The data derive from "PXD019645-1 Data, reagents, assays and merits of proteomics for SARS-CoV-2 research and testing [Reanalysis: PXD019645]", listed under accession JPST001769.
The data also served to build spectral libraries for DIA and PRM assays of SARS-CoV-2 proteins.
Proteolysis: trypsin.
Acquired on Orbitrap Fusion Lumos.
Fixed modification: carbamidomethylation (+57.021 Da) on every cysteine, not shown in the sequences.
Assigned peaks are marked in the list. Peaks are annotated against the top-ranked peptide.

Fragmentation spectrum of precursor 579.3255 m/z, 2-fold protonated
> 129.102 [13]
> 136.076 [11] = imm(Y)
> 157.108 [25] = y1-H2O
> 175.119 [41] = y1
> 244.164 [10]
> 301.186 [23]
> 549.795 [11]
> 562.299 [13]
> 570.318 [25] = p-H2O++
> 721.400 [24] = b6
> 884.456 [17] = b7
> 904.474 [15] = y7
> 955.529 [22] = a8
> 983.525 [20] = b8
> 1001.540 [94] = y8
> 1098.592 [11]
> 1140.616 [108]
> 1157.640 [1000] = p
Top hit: RPPLQEYVR, 0.99
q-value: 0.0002